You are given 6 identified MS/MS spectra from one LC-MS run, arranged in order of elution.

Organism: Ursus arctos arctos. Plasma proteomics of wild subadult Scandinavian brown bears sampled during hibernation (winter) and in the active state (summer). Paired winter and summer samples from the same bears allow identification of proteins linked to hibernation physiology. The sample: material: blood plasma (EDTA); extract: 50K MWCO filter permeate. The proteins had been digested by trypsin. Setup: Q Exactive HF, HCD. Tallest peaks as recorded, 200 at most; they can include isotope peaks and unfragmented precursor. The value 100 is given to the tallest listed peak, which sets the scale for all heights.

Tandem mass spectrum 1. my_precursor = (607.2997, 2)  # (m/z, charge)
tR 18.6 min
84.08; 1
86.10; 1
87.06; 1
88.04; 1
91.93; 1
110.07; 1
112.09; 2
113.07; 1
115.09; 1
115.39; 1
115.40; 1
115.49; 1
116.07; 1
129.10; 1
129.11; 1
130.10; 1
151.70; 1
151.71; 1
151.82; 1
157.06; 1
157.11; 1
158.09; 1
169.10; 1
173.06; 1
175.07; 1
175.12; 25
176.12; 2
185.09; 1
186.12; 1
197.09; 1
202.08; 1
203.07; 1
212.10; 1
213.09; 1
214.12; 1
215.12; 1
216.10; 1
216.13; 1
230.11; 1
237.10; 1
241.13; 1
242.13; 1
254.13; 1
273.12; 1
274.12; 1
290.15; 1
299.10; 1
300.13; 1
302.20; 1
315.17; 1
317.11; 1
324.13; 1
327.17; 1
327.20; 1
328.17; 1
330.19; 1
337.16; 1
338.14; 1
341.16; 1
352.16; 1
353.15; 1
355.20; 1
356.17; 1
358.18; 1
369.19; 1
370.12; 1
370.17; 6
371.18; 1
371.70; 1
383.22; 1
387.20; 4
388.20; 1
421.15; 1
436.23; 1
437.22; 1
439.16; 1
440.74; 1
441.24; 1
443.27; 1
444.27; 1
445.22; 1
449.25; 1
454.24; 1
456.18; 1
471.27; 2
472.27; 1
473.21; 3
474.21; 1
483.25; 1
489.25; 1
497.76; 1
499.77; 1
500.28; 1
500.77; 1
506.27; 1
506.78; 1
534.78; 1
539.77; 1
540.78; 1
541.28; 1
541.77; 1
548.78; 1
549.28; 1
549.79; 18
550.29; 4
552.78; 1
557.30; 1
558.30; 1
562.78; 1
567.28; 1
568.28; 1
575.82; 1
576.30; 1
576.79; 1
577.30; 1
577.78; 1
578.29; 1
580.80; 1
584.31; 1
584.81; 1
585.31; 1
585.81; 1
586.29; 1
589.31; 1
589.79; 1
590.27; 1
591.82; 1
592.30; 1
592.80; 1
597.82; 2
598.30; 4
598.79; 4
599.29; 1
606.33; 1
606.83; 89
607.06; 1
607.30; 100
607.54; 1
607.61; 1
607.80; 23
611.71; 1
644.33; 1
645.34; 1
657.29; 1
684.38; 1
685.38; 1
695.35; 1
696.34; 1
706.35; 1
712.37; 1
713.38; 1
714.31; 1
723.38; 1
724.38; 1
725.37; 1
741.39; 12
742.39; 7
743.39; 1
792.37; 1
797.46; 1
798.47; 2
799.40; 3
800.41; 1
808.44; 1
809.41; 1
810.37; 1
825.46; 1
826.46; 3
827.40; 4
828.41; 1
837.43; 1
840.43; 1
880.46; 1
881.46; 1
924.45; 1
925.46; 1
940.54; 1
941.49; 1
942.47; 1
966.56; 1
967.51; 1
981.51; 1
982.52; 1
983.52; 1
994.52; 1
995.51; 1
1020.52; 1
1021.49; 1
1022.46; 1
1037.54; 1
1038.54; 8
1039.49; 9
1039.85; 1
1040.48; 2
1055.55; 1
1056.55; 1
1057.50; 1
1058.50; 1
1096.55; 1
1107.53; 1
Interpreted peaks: 175.12 y1 +R, 290.15 y2 +D, 387.20 y3 +P, 557.30 y5 +GI, 644.33 y6 +S, 741.39 y7 +P, 449.25 y8(2+) +R, 506.27 y9(2+) +N, 549.79 y10(2+) +S, 203.07 b2 +DS, 317.11 b3 +N, 473.21 b4 +R, 657.29 b6 +PS, 714.31 b7 +G, 827.40 b8 +I, 924.45 b9 +P, 1039.49 b10 +D, 157.11 y1-H2O, 158.09 y1-NH3, 273.12 y2-NH3, 369.19 y3-H2O, 370.17 y3-NH3, 483.25 y4-NH3, 723.38 y7-H2O, 880.46 y8-NH3, 440.74 y8-NH3(2+), 497.76 y9-NH3(2+), 540.78 y10-H2O(2+), 299.10 b3-H2O, 456.18 b4-NH3, 810.37 b8-NH3, 1022.46 b10-NH3, 88.04 a1, 175.07 a2, 445.22 a4, 799.40 a8, 598.79 p-NH3(2+), 607.30 p(2+), 185.09 internal-PS, 202.08 internal-SN, 213.09 internal-PD, 358.18 internal-SNR, 86.10 imm. L/I, 87.06 imm. N, 112.09 imm. R-NH3, 129.11 imm. R, 176.12 y1 isotope, 274.12 y2-NH3 isotope, 371.18 y3-NH3 isotope, 388.20 y3 isotope, 441.24 y8-NH3(2+) isotope, 474.21 b4 isotope, 506.78 y9(2+) isotope, 541.28 y10-H2O(2+) isotope, 550.29 y10(2+) isotope, 558.30 y5 isotope, 599.29 p-NH3(2+) isotope, 607.80 p(2+) isotope, 645.34 y6 isotope, 724.38 y7-H2O isotope, 742.39 y7 isotope, 743.39 y7 2nd isotope, 800.41 a8 isotope, 828.41 b8 isotope, 881.46 y8-NH3 isotope, 925.46 b9 isotope, 1040.48 b10 isotope
Rank 1: DSNRPSGIPDR
P(correct): 99%
Runners-up: none found
Monoisotopic mass: 1212.5847 Da | Bonds covered: 10 of 10 | Order not fixed by the main ion series: none

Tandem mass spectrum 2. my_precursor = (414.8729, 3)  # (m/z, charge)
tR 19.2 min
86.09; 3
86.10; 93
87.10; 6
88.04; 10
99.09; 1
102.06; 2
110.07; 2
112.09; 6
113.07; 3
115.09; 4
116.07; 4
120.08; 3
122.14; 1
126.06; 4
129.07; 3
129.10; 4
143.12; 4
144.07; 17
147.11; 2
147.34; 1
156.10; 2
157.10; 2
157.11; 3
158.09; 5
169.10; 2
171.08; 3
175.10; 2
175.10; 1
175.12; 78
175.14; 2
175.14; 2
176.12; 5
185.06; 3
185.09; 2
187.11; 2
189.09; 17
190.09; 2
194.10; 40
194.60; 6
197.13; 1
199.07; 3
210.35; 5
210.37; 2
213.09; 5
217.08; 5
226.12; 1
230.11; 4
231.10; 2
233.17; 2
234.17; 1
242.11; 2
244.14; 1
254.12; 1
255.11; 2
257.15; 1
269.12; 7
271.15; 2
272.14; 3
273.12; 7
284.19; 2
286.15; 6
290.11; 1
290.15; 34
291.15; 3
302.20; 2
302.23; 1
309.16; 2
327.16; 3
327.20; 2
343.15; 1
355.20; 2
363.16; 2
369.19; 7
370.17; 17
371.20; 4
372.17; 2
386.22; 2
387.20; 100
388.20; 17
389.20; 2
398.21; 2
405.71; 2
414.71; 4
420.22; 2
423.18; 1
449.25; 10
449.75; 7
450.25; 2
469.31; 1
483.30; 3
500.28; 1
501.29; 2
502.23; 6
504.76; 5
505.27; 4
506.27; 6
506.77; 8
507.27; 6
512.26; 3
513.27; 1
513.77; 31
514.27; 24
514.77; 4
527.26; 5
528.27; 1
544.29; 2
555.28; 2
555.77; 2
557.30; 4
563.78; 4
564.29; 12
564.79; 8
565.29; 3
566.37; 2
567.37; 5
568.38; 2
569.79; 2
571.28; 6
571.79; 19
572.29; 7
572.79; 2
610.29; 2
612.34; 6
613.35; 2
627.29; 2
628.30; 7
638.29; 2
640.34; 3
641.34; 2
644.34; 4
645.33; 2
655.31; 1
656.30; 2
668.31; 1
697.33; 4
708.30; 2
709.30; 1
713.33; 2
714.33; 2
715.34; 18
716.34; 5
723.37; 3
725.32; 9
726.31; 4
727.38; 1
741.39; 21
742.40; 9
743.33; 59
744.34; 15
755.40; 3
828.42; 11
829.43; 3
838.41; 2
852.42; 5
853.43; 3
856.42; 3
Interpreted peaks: 175.12 y1 +R, 290.15 y2 +D, 387.20 y3 +P, 194.10 y3(2+), 557.30 y5 +GI, 644.34 y6 +S, 741.39 y7 +P, 371.20 y7(2+), 449.25 y8(2+) +R, 513.77 y9(2+) +E, 564.29 y10(2+) +T, 217.08 b2 +DT, 502.23 b4 +ER, 743.33 b7 +PSG, 372.17 b7(2+), 856.42 b8 +I, 157.11 y1-H2O, 158.09 y1-NH3, 272.14 y2-H2O, 273.12 y2-NH3, 369.19 y3-H2O, 370.17 y3-NH3, 723.37 y7-H2O, 504.76 y9-H2O(2+), 199.07 b2-H2O, 668.31 b6-H2O, 725.32 b7-H2O, 363.16 b7-H2O(2+), 838.41 b8-H2O, 88.04 a1, 189.09 a2, 715.34 a7, 828.42 a8, 157.10 internal-PS-CO, 185.09 internal-PS, 213.09 internal-PD, 231.10 internal-TE, 242.11 internal-PSG, 286.15 internal-ER, 355.20 internal-PSGI, 398.21 internal-RPSG, 86.10 imm. L/I, 102.06 imm. E, 112.09 imm. R-NH3, 87.10 imm. L/I isotope, 176.12 y1 isotope, 190.09 a2 isotope, 194.60 y3(2+) isotope, 291.15 y2 isotope, 388.20 y3 isotope, 389.20 y3 2nd isotope, 449.75 y8(2+) isotope, 450.25 y8(2+) 2nd isotope, 505.27 y9-H2O(2+) isotope, 514.27 y9(2+) isotope, 514.77 y9(2+) 2nd isotope, 564.79 y10(2+) isotope, 565.29 y10(2+) 2nd isotope, 716.34 a7 isotope, 744.34 b7 isotope, 829.43 a8 isotope
Rank 1: DTERPSGIPDR
P(correct): 99%
Runners-up: none found
Monoisotopic mass: 1241.6000 Da | Bonds covered: 10 of 10 | Order not fixed by the main ion series: none

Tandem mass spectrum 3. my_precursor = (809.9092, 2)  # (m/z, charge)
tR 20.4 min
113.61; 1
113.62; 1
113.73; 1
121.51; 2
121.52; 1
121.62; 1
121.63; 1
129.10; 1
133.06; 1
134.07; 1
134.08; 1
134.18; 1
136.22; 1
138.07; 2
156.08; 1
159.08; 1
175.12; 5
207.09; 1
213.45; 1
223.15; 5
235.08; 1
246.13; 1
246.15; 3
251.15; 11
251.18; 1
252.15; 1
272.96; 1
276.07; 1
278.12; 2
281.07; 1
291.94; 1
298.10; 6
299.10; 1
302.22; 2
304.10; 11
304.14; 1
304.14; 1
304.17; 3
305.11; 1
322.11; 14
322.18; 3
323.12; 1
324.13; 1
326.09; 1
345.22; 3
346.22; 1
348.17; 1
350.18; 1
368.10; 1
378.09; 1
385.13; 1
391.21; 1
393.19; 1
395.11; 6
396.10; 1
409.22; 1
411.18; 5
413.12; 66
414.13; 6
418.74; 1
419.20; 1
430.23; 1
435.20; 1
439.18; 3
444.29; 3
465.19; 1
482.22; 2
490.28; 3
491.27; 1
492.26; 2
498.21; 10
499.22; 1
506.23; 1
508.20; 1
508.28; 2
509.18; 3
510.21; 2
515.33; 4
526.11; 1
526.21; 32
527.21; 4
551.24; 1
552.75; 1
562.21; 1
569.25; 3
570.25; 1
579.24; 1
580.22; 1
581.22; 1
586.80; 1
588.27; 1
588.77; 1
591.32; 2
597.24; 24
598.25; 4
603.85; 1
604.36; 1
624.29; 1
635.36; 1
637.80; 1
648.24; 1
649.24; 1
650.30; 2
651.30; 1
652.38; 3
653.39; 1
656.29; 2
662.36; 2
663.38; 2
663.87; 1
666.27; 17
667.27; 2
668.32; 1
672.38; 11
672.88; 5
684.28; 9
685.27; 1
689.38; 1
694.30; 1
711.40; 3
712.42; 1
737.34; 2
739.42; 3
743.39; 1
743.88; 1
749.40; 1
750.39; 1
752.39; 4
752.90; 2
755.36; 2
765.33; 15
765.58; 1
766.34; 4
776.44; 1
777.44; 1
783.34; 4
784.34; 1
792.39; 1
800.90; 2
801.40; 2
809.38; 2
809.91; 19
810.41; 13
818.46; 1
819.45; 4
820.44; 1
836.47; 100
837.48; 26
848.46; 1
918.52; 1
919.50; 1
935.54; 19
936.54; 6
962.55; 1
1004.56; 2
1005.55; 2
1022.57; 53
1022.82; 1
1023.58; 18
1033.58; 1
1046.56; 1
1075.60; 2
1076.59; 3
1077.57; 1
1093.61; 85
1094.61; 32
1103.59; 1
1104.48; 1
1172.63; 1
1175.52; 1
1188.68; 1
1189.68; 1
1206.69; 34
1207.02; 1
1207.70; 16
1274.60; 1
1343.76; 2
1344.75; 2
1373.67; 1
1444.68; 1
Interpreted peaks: 175.12 y1 +R, 246.15 y2 +A, 345.22 y3 +V, 444.29 y4 +V, 515.33 y5 +A, 652.38 y6 +H, 739.42 y7 +S, 836.47 y8 +P, 418.74 y8(2+), 935.54 y9 +V, 1022.57 y10 +S, 1093.61 y11 +A, 1206.69 y12 +L, 603.85 y12(2+), 1343.76 y13 +H, 672.38 y13(2+), 752.39 y14(2+) +C[Carbamidomethyl], 276.07 b2 +DC[Carbamidomethyl], 413.12 b3 +H, 526.21 b4 +L, 597.24 b5 +A, 684.28 b6 +S, 783.34 b7 +V, 552.75 b10(2+) +PSH, 1175.52 b11 +A, 588.27 b11(2+), 1274.60 b12 +V, 637.80 b12(2+), 1373.67 b13 +V, 635.36 y6-NH3, 818.46 y8-H2O, 819.45 y8-NH3, 918.52 y9-NH3, 1004.56 y10-H2O, 1075.60 y11-H2O, 1076.59 y11-NH3, 1188.68 y12-H2O, 663.38 y13-H2O(2+), 743.39 y14-H2O(2+), 743.88 y14-NH3(2+), 395.11 b3-H2O, 508.20 b4-H2O, 579.24 b5-H2O, 666.27 b6-H2O, 765.33 b7-H2O, 385.13 a3, 498.21 a4, 569.25 a5, 656.29 a6, 800.90 p-H2O(2+), 809.91 p(2+), 159.08 internal-AS, 223.15 internal-HL-CO, 251.15 internal-HL, 298.10 internal-C[Carbamidomethyl]H, 393.19 internal-PSHA, 409.22 internal-HLAS, 411.18 internal-C[Carbamidomethyl]HL, 482.22 internal-C[Carbamidomethyl]HLA, 492.26 internal-PSHAV, 591.32 internal-PSHAVV, 252.15 internal-HL isotope, 346.22 y3 isotope, 414.13 b3 isotope, 527.21 b4 isotope, 570.25 a5 isotope, 588.77 b11(2+) isotope, 598.25 b5 isotope, 604.36 y12(2+) isotope, 663.87 y13-H2O(2+) isotope, 667.27 b6-H2O isotope, 672.88 y13(2+) isotope, 685.27 b6 isotope, 752.90 y14(2+) isotope, 766.34 b7-H2O isotope, 784.34 b7 isotope, 801.40 p-H2O(2+) isotope, 810.41 p(2+) isotope, 837.48 y8 isotope, 936.54 y9 isotope, 1023.58 y10 isotope, 1094.61 y11 isotope, 1189.68 y12-H2O isotope, 1207.70 y12 isotope
Rank 1: DC[Carbamidomethyl]HLASVPSHAVVAR
P(correct): 99%
Runners-up: none found
Monoisotopic mass: 1617.8046 Da | Bonds covered: 14 of 14 | Order not fixed by the main ion series: none

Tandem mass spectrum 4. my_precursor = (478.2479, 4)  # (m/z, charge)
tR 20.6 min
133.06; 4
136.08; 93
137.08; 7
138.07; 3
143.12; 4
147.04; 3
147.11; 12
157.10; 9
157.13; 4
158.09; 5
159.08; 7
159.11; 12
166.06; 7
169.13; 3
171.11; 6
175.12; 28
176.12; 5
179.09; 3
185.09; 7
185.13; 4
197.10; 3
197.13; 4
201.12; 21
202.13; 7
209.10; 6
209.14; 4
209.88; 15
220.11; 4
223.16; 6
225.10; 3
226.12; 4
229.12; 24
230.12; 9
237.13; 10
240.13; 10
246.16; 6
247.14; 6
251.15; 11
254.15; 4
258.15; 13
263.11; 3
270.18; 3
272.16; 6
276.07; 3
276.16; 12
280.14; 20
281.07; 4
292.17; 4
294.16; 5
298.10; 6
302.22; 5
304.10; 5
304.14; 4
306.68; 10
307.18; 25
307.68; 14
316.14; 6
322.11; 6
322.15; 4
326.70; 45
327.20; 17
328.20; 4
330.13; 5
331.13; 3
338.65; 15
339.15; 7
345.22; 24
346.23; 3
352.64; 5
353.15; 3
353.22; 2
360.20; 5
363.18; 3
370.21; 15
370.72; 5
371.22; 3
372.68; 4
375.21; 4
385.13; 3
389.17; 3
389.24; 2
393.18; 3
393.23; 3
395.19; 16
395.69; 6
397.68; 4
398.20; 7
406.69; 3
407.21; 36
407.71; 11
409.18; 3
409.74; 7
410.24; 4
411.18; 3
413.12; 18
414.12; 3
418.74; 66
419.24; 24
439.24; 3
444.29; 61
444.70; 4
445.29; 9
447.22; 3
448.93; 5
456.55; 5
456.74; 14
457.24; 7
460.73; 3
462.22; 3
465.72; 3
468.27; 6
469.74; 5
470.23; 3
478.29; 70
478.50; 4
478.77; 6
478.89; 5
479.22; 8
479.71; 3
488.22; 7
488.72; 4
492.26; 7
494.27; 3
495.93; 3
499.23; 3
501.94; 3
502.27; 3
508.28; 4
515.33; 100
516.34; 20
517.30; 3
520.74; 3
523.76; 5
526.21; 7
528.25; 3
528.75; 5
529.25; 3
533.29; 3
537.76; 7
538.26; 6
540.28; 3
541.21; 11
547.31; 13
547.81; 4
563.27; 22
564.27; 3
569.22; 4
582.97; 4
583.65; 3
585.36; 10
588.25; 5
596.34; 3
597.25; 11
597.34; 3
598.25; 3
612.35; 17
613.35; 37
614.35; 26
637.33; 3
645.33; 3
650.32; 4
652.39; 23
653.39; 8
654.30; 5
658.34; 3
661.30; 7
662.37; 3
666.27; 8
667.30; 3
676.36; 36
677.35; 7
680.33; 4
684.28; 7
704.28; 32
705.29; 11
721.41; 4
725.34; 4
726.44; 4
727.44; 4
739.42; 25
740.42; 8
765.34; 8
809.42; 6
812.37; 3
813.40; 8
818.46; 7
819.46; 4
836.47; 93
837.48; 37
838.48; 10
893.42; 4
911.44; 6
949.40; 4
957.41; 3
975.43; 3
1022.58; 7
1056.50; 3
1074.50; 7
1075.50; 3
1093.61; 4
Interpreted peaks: 175.12 y1 +R, 246.16 y2 +A, 345.22 y3 +V, 444.29 y4 +V, 515.33 y5 +A, 652.39 y6 +H, 326.70 y6(2+), 739.42 y7 +S, 370.21 y7(2+), 247.14 y7(3+), 836.47 y8 +P, 418.74 y8(2+), 468.27 y9(2+) +V, 1022.58 y10 +S, 1093.61 y11 +A, 547.31 y11(2+), 501.94 y14(3+) +C[Carbamidomethyl]HL, 540.28 y15(3+) +D, 582.97 y16(3+) +K, 292.17 b2 +YK, 704.28 b5 +DC[Carbamidomethyl]H, 352.64 b5(2+), 409.18 b6(2+) +L, 444.70 b7(2+) +A, 975.43 b8 +S, 488.22 b8(2+), 1074.50 b9 +V, 537.76 b9(2+), 158.09 y1-NH3, 721.41 y7-H2O, 818.46 y8-H2O, 409.74 y8-H2O(2+), 1056.50 b9-H2O, 528.75 b9-H2O(2+), 637.33 p(3+), 143.12 internal-AV-CO, 157.10 internal-PS-CO, 157.13 internal-LA-CO, 159.08 internal-AS, 169.13 internal-VP-CO, 171.11 internal-AV, 185.09 internal-PS, 185.13 internal-LA, 197.10 internal-SH-CO, 197.13 internal-VP, 209.10 internal-HA, 223.16 internal-HL-CO, 225.10 internal-SH, 240.13 internal-ASV-H2O, 251.15 internal-HL, 254.15 internal-LAS-H2O, 258.15 internal-ASV, 270.18 internal-AVV, 272.16 internal-LAS, 276.07 internal-DC[Carbamidomethyl], 298.10 internal-C[Carbamidomethyl]H, 304.14 internal-PSH-H2O, 322.15 internal-PSH, 411.18 internal-C[Carbamidomethyl]HL, 413.12 internal-DC[Carbamidomethyl]H, 492.26 internal-PSHAV, 526.21 internal-DC[Carbamidomethyl]HL, 136.08 imm. Y, 137.08 imm. Y isotope, 176.12 y1 isotope, 327.20 y6(2+) isotope, 346.23 y3 isotope, 353.15 b5(2+) isotope, 370.72 y7(2+) isotope, 410.24 y8-H2O(2+) isotope, 414.12 internal-DC[Carbamidomethyl]H isotope, 419.24 y8(2+) isotope, 445.29 y4 isotope, 488.72 b8(2+) isotope, 502.27 y14(3+) isotope, 516.34 y5 isotope, 529.25 b9-H2O(2+) isotope, 538.26 b9(2+) isotope, 547.81 y11(2+) isotope, 653.39 y6 isotope, 740.42 y7 isotope, 819.46 y8-H2O isotope, 837.48 y8 isotope, 838.48 y8 2nd isotope, 1075.50 b9 isotope
Rank 1: YKDC[Carbamidomethyl]HLASVPSHAVVAR
P(correct): 99%
Runners-up: none found
Monoisotopic mass: 1908.9629 Da | Bonds covered: 15 of 16 | Order not fixed by the main ion series: C4-H5

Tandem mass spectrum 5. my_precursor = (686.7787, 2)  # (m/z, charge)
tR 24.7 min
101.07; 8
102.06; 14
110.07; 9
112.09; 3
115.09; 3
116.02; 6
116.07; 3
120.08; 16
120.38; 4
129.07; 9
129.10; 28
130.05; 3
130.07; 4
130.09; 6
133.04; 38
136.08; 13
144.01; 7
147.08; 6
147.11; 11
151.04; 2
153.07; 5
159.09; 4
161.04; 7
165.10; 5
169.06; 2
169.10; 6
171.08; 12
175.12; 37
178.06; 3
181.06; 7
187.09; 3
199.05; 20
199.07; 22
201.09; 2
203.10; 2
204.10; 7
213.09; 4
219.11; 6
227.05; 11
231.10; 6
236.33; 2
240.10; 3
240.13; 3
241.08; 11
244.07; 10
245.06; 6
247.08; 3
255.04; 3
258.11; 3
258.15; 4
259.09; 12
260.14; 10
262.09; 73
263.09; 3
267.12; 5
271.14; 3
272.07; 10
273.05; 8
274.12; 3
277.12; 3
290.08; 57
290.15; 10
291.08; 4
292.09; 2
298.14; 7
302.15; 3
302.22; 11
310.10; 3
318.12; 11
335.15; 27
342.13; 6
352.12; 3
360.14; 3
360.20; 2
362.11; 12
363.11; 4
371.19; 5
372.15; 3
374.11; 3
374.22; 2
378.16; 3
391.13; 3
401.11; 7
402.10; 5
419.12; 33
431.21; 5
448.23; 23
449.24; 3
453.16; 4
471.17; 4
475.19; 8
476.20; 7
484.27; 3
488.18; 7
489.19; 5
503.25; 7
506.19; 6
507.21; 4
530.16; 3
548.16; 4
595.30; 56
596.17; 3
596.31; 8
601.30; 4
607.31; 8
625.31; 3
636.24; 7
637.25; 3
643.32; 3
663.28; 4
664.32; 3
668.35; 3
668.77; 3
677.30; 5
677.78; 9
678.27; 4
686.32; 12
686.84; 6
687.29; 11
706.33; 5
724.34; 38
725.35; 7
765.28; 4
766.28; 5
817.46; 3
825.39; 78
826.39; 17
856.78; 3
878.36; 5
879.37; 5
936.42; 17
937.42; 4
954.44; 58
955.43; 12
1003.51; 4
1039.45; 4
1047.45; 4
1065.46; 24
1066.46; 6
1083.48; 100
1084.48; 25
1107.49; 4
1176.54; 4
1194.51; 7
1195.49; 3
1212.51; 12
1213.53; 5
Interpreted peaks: 175.12 y1 +R, 335.15 y2 +C[Carbamidomethyl], 448.23 y3 +I, 595.30 y4 +F, 724.34 y5 +E, 825.39 y6 +T, 954.44 y7 +E, 1083.48 y8 +E, 1212.51 y9 +E, 290.08 b2 +C[Carbamidomethyl]E, 419.12 b3 +E, 548.16 b4 +E, 318.12 y2-NH3, 431.21 y3-NH3, 706.33 y5-H2O, 936.42 y7-H2O, 1065.46 y8-H2O, 1194.51 y9-H2O, 1195.49 y9-NH3, 272.07 b2-H2O, 401.11 b3-H2O, 530.16 b4-H2O, 133.04 a1, 262.09 a2, 391.13 a3, 677.78 p-H2O(2+), 203.10 internal-ET-CO, 213.09 internal-ET-H2O, 231.10 internal-ET, 241.08 internal-EE-H2O, 259.09 internal-EE, 274.12 internal-IC[Carbamidomethyl], 277.12 internal-EF, 507.21 internal-ETEF, 102.06 imm. E, 112.09 imm. R-NH3, 120.08 imm. F, 263.09 a2 isotope, 291.08 b2 isotope, 449.24 y3 isotope, 596.31 y4 isotope, 725.35 y5 isotope, 826.39 y6 isotope, 937.42 y7-H2O isotope, 1066.46 y8-H2O isotope, 1084.48 y8 isotope
Rank 1: C[Carbamidomethyl]EEETEFIC[Carbamidomethyl]R
P(correct): 99%
Runners-up: none found
Monoisotopic mass: 1371.5435 Da | Bonds covered: 9 of 9 | Order not fixed by the main ion series: none

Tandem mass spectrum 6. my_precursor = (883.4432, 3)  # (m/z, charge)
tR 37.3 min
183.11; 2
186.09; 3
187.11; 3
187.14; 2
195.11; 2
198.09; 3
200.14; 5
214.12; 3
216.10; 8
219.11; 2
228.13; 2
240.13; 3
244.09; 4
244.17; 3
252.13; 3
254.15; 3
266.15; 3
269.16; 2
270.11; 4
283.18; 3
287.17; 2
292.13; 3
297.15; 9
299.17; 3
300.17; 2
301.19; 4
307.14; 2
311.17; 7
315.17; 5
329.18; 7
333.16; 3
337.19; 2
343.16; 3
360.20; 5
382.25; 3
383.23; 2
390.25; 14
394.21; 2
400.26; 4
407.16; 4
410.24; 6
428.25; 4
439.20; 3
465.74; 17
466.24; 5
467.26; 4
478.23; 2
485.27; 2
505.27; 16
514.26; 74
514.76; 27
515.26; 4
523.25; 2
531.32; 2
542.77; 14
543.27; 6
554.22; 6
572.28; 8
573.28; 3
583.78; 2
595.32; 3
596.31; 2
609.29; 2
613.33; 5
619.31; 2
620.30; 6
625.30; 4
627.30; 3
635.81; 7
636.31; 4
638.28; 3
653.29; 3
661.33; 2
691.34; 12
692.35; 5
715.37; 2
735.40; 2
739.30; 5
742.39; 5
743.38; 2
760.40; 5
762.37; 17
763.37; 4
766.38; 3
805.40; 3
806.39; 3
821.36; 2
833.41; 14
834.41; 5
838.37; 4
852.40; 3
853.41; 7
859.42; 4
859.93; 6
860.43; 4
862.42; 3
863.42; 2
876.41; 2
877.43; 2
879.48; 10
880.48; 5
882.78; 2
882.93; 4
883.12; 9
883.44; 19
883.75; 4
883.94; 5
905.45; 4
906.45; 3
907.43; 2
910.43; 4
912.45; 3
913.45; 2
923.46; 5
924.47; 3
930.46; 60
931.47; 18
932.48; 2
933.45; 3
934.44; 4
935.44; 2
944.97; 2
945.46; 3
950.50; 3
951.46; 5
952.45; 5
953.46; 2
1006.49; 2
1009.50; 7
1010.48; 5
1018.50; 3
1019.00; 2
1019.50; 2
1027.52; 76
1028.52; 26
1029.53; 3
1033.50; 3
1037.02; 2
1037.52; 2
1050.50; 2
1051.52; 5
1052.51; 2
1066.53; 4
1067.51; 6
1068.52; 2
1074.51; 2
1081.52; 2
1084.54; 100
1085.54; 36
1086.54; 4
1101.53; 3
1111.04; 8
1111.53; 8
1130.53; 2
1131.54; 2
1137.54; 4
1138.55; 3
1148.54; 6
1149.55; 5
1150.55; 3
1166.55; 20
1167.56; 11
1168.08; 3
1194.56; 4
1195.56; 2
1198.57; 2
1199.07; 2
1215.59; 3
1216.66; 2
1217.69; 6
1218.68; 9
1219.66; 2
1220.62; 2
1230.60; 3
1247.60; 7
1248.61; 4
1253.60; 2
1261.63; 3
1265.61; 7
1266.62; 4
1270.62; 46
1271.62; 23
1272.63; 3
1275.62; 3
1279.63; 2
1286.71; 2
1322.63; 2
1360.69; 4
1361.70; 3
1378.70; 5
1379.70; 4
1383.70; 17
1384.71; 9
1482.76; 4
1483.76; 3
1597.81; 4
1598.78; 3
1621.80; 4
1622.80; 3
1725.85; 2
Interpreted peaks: 390.25 y3 +SKR, 505.27 y4 +D, 620.30 y5 +D, 691.34 y6 +A, 762.37 y7 +A, 833.41 y8 +A, 930.46 y9 +P, 465.74 y9(2+), 1027.52 y10 +P, 514.26 y10(2+), 1084.54 y11 +G, 542.77 y11(2+), 1270.62 y12 +W, 635.81 y12(2+), 1383.70 y13 +L, 1482.76 y14 +V, 1597.81 y15 +D, 1725.85 y16 +Q, 944.97 y17(2+) +Y, 1018.50 y18(2+) +F, 1111.04 y20(2+) +GQ, 214.12 b3 +VGG, 315.17 b4 +T, 428.25 b5 +L, 485.27 b6 +G, 613.33 b7 +Q, 760.40 b8 +F, 923.46 b9 +Y, 1051.52 b10 +Q, 1166.55 b11 +D, 1265.61 b12 +V, 1378.70 b13 +L, 1621.80 b15 +WG, 912.45 y9-H2O, 1009.50 y10-H2O, 1010.48 y10-NH3, 1066.53 y11-H2O, 1067.51 y11-NH3, 1253.60 y12-NH3, 627.30 y12-NH3(2+), 297.15 b4-H2O, 410.24 b5-H2O, 467.26 b6-H2O, 595.32 b7-H2O, 596.31 b7-NH3, 742.39 b8-H2O, 743.38 b8-NH3, 905.45 b9-H2O, 1148.54 b11-H2O, 1247.60 b12-H2O, 1360.69 b13-H2O, 287.17 a4, 400.26 a5, 1138.55 a11, 877.43 p-H2O(3+), 883.44 p(3+), 186.09 internal-GQ, 195.11 internal-PP, 198.09 internal-GGT-H2O, 216.10 internal-GGT, 240.13 internal-PAA, 252.13 internal-GPP, 266.15 internal-PPA, 292.13 internal-YQ, 299.17 internal-LGQ, 300.17 internal-LW, 311.17 internal-PAAA, 329.18 internal-GGTL, 333.16 internal-GQF, 337.19 internal-PPAA, 343.16 internal-QDV, 407.16 internal-YQD, 439.20 internal-QFY, 523.25 internal-PPAAAD, 554.22 internal-FYQD, 466.24 y9(2+) isotope, 514.76 y10(2+) isotope, 515.26 y10(2+) 2nd isotope, 543.27 y11(2+) isotope, 636.31 y12(2+) isotope, 763.37 y7 isotope, 834.41 y8 isotope, 906.45 b9-H2O isotope, 913.45 y9-H2O isotope, 924.47 b9 isotope, 931.47 y9 isotope, 945.46 y17(2+) isotope, 1019.00 y18(2+) isotope, 1019.50 y18(2+) 2nd isotope, 1028.52 y10 isotope, 1029.53 y10 2nd isotope, 1068.52 y11-NH3 isotope, 1085.54 y11 isotope, 1086.54 y11 2nd isotope, 1111.53 y20(2+) isotope, 1149.55 b11-H2O isotope, 1150.55 b11-H2O 2nd isotope, 1167.56 b11 isotope, 1248.61 b12-H2O isotope, 1266.62 b12 isotope, 1271.62 y12 isotope, 1272.63 y12 2nd isotope, 1361.70 b13-H2O isotope, 1379.70 b13 isotope, 1384.71 y13 isotope, 1483.76 y14 isotope, 1622.80 b15 isotope
Rank 1: VGGTLGQFYQDVLWGPPAAADDSKR
P(correct): 99%
Runners-up: none found
Monoisotopic mass: 2647.3031 Da | Bonds covered: 20 of 24 | Order not fixed by the main ion series: V1-G3, S23-R25